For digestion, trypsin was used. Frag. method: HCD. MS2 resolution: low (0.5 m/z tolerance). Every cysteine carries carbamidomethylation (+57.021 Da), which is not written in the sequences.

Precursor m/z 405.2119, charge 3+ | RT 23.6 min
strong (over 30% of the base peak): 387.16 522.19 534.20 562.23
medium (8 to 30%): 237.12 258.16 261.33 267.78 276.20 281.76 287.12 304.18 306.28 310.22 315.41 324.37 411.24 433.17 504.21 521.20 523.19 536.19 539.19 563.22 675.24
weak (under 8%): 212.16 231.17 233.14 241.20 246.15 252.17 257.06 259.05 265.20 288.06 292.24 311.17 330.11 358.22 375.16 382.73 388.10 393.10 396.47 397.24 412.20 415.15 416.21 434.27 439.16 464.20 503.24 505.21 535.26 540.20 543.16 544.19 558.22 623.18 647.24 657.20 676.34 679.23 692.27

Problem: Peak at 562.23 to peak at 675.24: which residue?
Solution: It works out to 113.01, which fits leucine or isoleucine (L/I) (residue mass 113.08).

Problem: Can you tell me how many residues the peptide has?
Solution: 9 amino acid residues.

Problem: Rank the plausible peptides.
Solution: FREEIQTYK - very high, 99%

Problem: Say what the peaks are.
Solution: 310.22 [y2], 411.24 [y3], 539.19 [y4], 304.18 [b2], 433.17 [b3], 562.23 [b4], 281.76 [b4++], 675.24 [b5], 522.19 [y4-NH3], 287.12 [b2-NH3], 415.15 [b3-H2O], 276.20 [a2], 534.20 [b8++ or y8++], 412.20 [y3 13C], 434.27 [b3 13C], 523.19 [y4-NH3 13C], 540.20 [y4 13C], 563.22 [b4 13C], 676.34 [b5 13C]

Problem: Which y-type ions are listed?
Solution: y2, y3 and y4.